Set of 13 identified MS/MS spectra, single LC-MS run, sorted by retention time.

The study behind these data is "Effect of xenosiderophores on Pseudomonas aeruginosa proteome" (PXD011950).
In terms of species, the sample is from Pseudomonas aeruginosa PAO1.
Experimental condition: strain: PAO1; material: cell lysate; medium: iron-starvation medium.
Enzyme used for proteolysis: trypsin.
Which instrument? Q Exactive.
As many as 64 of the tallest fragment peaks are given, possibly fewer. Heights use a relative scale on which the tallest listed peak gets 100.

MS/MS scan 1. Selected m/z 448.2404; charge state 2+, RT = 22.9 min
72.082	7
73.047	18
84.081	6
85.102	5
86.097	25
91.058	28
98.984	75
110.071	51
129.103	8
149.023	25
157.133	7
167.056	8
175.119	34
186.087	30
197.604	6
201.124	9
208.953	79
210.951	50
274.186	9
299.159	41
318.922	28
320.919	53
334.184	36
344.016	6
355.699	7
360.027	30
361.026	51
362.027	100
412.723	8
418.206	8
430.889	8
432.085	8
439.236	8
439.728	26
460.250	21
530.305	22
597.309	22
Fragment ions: y1 175.119, y2 274.186, y4 460.250, y5 597.309, y5++ 299.159, y6++ 355.699, y7++ 412.723, b2 186.087, prec-H2O++ 439.236, prec-NH3++ 439.728, imm. V 72.082, imm. L/I 86.097, imm. H 110.071
Proposed peptides:
1) ANIHGEVR: 99%
Cleavages seen: 6 of 7

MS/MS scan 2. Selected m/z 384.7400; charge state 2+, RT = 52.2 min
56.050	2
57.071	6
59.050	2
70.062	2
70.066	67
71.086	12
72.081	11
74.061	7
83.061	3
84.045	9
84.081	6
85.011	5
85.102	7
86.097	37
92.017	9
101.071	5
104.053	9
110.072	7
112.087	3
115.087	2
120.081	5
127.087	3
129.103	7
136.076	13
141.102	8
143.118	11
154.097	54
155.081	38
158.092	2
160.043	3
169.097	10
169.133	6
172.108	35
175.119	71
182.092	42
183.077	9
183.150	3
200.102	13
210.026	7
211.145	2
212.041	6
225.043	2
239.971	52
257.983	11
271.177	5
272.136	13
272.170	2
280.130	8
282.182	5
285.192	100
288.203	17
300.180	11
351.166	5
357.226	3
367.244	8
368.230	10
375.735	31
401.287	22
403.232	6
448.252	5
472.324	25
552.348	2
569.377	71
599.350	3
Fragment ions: y1 175.119, y2 288.203, y3 401.287, y4 472.324, y5 569.377, y5++ 285.192, b2 200.102, y1-NH3 158.092, y2-NH3 271.177, y5-NH3 552.348, b2-H2O 182.092, b2-NH3 183.077, b3-NH3 280.130, b4-NH3 351.166, a1 101.071, a2 172.108, prec-H2O++ 375.735, int. AP-CO 141.102, int. AP 169.097, int. PAL 282.182, imm. P 70.066, imm. Q-NH3 84.045, imm. L/I 86.097, imm. R-NH3 112.087
Proposed peptides:
1) QAPALLR: 99%
Cleavages seen: 5 of 6

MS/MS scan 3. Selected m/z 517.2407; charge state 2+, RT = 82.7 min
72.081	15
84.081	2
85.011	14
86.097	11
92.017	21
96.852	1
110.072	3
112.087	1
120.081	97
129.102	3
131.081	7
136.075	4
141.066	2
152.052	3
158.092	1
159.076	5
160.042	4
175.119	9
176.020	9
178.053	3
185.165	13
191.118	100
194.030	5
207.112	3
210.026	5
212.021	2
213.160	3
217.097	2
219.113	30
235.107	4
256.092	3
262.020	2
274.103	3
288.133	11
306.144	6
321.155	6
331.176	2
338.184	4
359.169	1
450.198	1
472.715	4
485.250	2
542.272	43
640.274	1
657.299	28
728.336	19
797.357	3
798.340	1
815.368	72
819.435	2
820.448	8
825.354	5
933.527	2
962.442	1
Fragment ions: y1 175.119, y2 338.184, y3 485.250, y4 542.272, y5 657.299, y6 728.336, y7 815.368, y8 962.442, b2 219.113, b3 306.144, y1-NH3 158.092, y2-NH3 321.155, y5-NH3 640.274, y7-H2O 797.357, y7-NH3 798.340, y8-H2O++ 472.715, b3-H2O 288.133, b4-H2O 359.169, a2 191.118, int. SA-CO 131.081, int. SA-H2O 141.066, int. SA 159.076, int. FS-CO 207.112, int. FS-H2O 217.097, int. FS 235.107, int. SAD-H2O 256.092, int. SAD 274.103, imm. R-NH3 112.087, imm. F 120.081, imm. Y 136.075
Proposed peptides:
1) AFSADGFYR: 99%
Cleavages seen: 8 of 8

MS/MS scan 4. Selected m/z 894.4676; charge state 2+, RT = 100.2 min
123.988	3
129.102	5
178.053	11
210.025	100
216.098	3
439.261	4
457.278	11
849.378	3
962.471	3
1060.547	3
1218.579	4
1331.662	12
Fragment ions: y7 849.378, y8 962.471, y10 1218.579, y11 1331.662, b2 216.098, b4 457.278, y1-H2O 129.102
Proposed peptides:
1) TNKIIQQIEAEQMNK: 90%
Cleavages seen: 5 of 14

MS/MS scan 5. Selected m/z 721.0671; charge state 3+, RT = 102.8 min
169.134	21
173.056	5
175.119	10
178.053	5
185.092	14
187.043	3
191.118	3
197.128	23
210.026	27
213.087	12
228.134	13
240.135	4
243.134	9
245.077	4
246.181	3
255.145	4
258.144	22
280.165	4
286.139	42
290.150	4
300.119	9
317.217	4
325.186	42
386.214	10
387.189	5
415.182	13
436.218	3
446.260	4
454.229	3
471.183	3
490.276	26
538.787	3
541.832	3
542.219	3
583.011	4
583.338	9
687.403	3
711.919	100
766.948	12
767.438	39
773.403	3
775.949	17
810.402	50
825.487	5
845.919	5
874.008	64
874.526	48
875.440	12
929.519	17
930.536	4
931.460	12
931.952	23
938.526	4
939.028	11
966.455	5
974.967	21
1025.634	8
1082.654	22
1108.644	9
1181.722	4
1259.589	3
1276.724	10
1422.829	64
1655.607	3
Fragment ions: y2 246.181, y3 317.217, y4 446.260, y6 687.403, y9 1025.634, y10 1082.654, y10++ 541.832, y11 1181.722, y14 1422.829, y14++ 711.919, y15++ 775.949, y16++ 825.487, y17++ 874.008, y18++ 938.526, b2 173.056, b3 286.139, b4 415.182, y15-H2O++ 766.948, y15-NH3++ 767.438, y18-H2O++ 929.519, a3 258.144, a4 387.189, int. PV-CO 169.134, int. PV 197.128, int. VQ 228.134, int. IE 243.134, int. PVQ 325.186, int. EPVQ 454.229
Proposed peptides:
1) DGIEPVQPGSVGPLKQIEAVK: 99%
Cleavages seen: 13 of 20

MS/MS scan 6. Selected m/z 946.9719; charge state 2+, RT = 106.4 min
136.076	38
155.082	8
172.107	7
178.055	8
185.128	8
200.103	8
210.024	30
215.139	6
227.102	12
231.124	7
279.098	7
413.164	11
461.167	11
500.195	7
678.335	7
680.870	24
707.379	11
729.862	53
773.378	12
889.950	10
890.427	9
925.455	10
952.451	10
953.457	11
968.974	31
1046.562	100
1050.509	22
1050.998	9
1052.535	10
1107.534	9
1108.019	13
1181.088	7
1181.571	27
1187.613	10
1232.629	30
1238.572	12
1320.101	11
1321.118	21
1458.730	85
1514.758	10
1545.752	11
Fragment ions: y7 707.379, y10 1046.562, y12 1232.629, y14 1458.730, y14++ 729.862, y15 1545.752, y15++ 773.378, y17++ 890.427, b2 185.128, int. PE 227.102, int. PEGE 413.164, imm. Y 136.076
Proposed peptides:
1) IAYSPEGEPLETGGGIFR: 90%
Cleavages seen: 7 of 17

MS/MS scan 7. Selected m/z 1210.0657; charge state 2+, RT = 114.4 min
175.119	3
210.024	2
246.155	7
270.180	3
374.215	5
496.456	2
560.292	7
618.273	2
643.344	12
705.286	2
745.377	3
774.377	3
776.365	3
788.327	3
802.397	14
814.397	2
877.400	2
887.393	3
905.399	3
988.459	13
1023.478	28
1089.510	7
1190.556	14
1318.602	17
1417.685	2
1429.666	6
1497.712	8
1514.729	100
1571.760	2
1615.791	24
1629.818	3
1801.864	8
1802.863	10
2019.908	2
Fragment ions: y1 175.119, y2 246.155, y3 374.215, y4 560.292, y6 745.377, y7 802.397, y9 988.459, y10 1089.510, y11 1190.556, y12 1318.602, y13 1417.685, y14 1514.729, y15 1615.791, y16 1801.864, b3 270.180, b6 618.273, b8 905.399, y14-NH3 1497.712, b8-H2O 887.393, a8 877.400, y16 isotope 1802.863
Proposed peptides:
1) VLGMGC[Carbamidomethyl]WTPVQTTGEGGQWQAR: 99%
Cleavages seen: 15 of 21

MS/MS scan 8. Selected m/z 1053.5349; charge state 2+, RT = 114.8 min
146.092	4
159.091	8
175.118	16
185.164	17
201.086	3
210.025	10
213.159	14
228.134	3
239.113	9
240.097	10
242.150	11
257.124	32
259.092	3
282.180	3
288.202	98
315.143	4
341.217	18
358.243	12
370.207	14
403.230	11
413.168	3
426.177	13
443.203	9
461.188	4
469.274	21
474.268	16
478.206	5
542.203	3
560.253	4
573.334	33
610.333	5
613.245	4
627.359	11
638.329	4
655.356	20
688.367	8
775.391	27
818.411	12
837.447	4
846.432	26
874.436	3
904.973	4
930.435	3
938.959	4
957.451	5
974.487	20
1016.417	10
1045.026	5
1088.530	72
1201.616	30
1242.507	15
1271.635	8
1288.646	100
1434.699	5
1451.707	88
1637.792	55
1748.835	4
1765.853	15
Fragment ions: y1 175.118, y2 288.202, y3 403.230, y4 474.268, y5 573.334, y6 688.367, y7 775.391, y8 846.432, y9 974.487, y10 1088.530, y11 1201.616, y12 1288.646, y13 1451.707, y14 1637.792, y15 1765.853, b2 213.159, b3 341.217, b4 469.274, b5 655.356, b6 818.411, y9-NH3 957.451, y12-NH3 1271.635, y13-NH3 1434.699, y15-NH3 1748.835, b5-NH3 638.329, a2 185.164, a5 627.359, prec-NH3++ 1045.026, int. IN 228.134, int. LQ 242.150, int. QQ 257.124, int. QW 315.143, int. LQQ 370.207, int. QQW 443.203, int. QWY 478.206, imm. W 159.091
Proposed peptides:
1) VLQQWYSINQASDVADLR: 99%
Cleavages seen: 16 of 17

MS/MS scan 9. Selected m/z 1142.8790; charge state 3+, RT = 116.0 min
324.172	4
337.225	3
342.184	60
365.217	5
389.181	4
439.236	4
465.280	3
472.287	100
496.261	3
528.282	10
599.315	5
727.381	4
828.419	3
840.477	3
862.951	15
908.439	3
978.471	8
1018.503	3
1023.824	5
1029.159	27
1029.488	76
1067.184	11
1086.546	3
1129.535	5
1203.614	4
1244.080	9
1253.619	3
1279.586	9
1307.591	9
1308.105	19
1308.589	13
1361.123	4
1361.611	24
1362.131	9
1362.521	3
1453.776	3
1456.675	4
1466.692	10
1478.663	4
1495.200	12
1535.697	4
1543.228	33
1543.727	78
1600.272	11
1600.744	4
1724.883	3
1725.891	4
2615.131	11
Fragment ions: y4 472.287, y7 840.477, y9++ 528.282, y13 1453.776, y13++ 727.381, y16 1724.883, y16++ 862.951, y20++ 1129.535, y22++ 1244.080, y23++ 1279.586, y24++ 1361.123, y28++ 1543.228, y28+++ 1029.159, b3 342.184, b4 439.236, b5 496.261, b3-H2O 324.172, int. PIPG 365.217, int. PGPLYA 599.315, y28+++ isotope 1029.488, y28++ isotope 1543.727, y16 isotope 1725.891
Proposed peptides:
1) MPIPGPLYATQEEC[Carbamidomethyl]DGVDIVEGSQPRDPSIR: 90%
Cleavages seen: 12 of 30

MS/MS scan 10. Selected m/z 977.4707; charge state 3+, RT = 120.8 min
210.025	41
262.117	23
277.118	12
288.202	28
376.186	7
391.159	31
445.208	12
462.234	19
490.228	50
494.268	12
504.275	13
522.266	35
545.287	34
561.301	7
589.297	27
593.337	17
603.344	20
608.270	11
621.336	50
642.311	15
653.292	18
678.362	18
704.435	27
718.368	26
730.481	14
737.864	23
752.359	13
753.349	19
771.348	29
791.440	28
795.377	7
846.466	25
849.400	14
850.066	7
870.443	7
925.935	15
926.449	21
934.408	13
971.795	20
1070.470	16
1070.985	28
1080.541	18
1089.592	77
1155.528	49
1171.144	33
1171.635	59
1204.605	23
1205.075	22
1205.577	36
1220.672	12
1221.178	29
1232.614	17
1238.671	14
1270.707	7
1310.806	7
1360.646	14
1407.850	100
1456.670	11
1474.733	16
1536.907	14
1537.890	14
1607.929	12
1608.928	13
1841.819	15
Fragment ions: y2 288.202, y4 504.275, y5 603.344, y6 718.368, y7 846.466, y9++ 545.287, y10 1204.605, y14 1474.733, y14++ 737.864, y15++ 795.377, y17++ 925.935, y20++ 1070.470, y22++ 1155.528, y23++ 1205.075, b5 522.266, b6 621.336, b7 678.362, b8 791.440, b11 1080.541, b14 1456.670, b19 1841.819, a5 494.268, a6 593.337, prec-NH3+++ 971.795, y23++ isotope 1205.577
Proposed peptides:
1) VGIDHVGISSDFNDGGGVDGWKDVSEIR: 99%
Cleavages seen: 14 of 27
Likely co-fragmented peptide: GGFEVVYPSVSAEAEPPVAVVDKVVEKK/3 at m/z 977.19, with b3 262.117, b4 391.159, b5 490.228, b6 589.297, y6 730.481, b7 752.359, y12 1310.806, y13 1407.850, y15 1607.929

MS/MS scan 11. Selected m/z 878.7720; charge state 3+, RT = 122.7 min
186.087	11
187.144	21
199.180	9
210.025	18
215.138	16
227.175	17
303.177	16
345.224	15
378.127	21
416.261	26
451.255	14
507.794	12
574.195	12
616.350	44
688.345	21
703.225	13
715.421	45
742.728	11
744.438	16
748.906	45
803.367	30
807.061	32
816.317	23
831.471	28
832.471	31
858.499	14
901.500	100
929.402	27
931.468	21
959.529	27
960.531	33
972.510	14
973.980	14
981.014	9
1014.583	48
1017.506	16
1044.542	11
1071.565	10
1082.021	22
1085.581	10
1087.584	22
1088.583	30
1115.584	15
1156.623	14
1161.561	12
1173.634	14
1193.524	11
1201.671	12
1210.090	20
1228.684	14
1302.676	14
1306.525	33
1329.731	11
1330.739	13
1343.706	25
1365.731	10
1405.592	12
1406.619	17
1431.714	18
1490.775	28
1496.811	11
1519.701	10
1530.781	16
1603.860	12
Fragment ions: y3 345.224, y6 688.345, y7 803.367, y8 931.468, y9 1044.542, y10 1115.584, y11 1228.684, b10 1193.524, b13 1406.619, b14 1519.701, b18++ 973.980
Proposed peptides:
1) YMDAQRGELEVGGLALKDMPDAVR: 90%
Cleavages seen: 8 of 23
Likely co-fragmented peptide: LTPSNC[Carbamidomethyl]DELLFDDVIWVNQAKR/3 at m/z 878.44, with b2 215.138, y5 616.350, y6 715.421, y7 901.500, y8 1014.583, y11 1343.706, y12 1490.775, y13 1603.860

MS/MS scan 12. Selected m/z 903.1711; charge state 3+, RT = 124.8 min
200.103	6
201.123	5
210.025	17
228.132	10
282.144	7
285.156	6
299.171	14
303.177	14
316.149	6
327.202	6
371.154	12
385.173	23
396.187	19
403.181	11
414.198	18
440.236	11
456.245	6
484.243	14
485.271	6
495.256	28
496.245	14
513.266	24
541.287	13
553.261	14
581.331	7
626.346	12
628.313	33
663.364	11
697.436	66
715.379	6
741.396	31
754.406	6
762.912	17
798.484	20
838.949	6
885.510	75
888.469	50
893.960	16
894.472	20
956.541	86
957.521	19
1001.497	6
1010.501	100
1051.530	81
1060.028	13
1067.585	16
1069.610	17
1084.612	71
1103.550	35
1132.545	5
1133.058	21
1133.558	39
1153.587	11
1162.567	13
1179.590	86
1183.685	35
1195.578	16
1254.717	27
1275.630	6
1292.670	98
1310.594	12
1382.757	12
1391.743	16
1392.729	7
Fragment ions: y7 697.436, y8 798.484, y9 885.510, y11 1084.612, y12 1183.685, y13 1254.717, y14 1382.757, b6 715.379, b9 956.541, b10 1069.610, b13++ 663.364, b15++ 762.912, y11-NH3 1067.585, b7-H2O 754.406, int. LAN 299.171
Proposed peptides:
1) LMNKDLGLALANAQAVQASTPLGALAR: 90%
Cleavages seen: 10 of 26

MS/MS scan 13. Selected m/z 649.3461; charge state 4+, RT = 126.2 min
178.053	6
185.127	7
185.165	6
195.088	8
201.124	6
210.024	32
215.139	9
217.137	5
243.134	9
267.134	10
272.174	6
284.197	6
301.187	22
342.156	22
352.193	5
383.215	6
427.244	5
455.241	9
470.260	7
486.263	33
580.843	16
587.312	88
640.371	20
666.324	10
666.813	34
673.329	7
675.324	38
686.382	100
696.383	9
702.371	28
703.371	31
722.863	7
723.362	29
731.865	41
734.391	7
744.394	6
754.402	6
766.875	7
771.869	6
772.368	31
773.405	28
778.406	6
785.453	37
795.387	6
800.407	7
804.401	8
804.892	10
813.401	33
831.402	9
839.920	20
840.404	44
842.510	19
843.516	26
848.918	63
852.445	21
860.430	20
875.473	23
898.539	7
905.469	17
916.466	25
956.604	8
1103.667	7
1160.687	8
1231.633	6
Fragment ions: y3 301.187, y5 486.263, y6 587.312, y7 686.382, y8 785.453, y9 898.539, b11++ 675.324, b12++ 731.865, b13++ 813.401, b14++ 848.918, b15++ 905.469, b11-H2O++ 666.324, b11-NH3++ 666.813, b12-H2O++ 722.863, b12-NH3++ 723.362, b13-H2O++ 804.401, b13-NH3++ 804.892, b14-H2O++ 839.920, b14-NH3++ 840.404, int. AL 185.127, int. VT 201.124, int. IE-CO 215.139, int. IE 243.134, int. ALV 284.197
Proposed peptides:
1) QLIEHLNRDDDIYALVVTGQGPK: 90%
Cleavages seen: 9 of 22